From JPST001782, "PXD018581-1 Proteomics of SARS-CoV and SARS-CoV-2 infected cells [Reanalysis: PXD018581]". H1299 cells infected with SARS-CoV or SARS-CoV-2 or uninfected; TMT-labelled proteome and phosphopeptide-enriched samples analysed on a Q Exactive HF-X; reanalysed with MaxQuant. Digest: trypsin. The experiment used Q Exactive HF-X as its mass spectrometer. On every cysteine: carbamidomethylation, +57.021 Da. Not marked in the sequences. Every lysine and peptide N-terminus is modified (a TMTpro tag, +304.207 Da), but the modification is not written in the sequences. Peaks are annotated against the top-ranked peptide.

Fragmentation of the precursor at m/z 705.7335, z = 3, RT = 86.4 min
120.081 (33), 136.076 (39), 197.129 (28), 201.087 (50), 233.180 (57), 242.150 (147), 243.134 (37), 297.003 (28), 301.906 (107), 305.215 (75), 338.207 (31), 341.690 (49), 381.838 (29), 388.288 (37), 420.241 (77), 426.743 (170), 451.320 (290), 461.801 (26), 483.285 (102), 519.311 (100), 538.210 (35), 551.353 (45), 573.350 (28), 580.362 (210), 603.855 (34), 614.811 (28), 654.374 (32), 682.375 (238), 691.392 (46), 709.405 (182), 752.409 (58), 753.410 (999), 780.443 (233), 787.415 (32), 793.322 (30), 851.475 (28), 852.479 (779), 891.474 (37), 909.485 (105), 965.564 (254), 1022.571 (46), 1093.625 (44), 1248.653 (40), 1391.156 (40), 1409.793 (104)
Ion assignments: 451.320 -> y1 +K, 580.362 -> y2 +E, 709.405 -> y3 +E, 780.443 -> y4 +A, 909.485 -> y5 +E, 1022.571 -> y6 +L, 420.241 -> b1 +D, 519.311 -> b2 +V, 682.375 -> b3 +Y, 753.410 -> b4 +A, 852.479 -> b5 +V, 965.564 -> b6 +L, 1093.625 -> b7 +Q, 691.392 -> y3-H2O, 891.474 -> y5-H2O, 654.374 -> a3, 201.087 -> int. EA, 242.150 -> int. LQ, 243.134 -> int. LE, 136.076 -> immonium Y, 305.215 -> whole tag
Peptide call: DVYAVLQLEAEEK
Confidence in the match: almost certain, 99%
Modifications: only the fixed ones
Formula: C83[13C]14H157N17[15N]4O30
Mass error: +1.4 ppm
Backbone bonds with an ion: 12 of 12
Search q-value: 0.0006
Order not fixed by the main ion series: none